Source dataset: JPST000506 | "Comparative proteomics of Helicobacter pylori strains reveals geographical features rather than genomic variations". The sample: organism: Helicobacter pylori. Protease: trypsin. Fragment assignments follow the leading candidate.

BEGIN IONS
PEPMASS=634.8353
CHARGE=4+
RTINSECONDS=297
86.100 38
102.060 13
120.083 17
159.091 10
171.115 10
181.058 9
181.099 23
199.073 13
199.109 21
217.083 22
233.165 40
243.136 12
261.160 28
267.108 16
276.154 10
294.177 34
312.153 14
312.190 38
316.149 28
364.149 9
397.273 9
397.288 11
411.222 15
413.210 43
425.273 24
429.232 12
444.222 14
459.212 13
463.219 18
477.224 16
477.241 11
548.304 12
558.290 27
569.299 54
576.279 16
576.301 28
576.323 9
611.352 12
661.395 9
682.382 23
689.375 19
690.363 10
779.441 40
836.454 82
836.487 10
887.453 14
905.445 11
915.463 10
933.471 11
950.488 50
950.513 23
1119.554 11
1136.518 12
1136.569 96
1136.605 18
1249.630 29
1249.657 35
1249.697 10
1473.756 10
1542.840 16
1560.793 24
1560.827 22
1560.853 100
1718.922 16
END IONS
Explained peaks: y2 +EK (276.154), y3 +H (413.210), y5 +GV (569.299), y6 +L (682.382), y7 +P (779.441), y8 +G (836.454), y9 +N (950.513), y10 +W (1136.569), y11 +L (1249.657), y14 +PTI (1560.853), y16 +SA (1718.922), b2 +LF (261.160), b4 +SE (477.241), b5 +V (576.301), b6 +I (689.375), b8 +ES (905.445), y9-NH3 (933.471), y10-NH3 (1119.554), y14-H2O (1542.840), y17-H2O^2 (915.463), b4-H2O (459.212), b5-H2O (558.290), b8-H2O (887.453), a2 (233.165), a5 (548.304), internal SE (217.083), internal HE (267.108), internal PTI-H2O (294.177), internal PTI (312.190), internal SEV (316.149), internal FSE (364.149), internal PTIL (425.273), internal SEVI (429.232), internal FSEV (463.219), internal PTILW (611.352), F immonium (120.083), W immonium (159.091)
First choice: LFSEVIESAPTILWNGPLGVHEK [50%] or LFSEVIESAPTIIWNGPLGVHEK [50%]
Observed mass: 2535.312 Da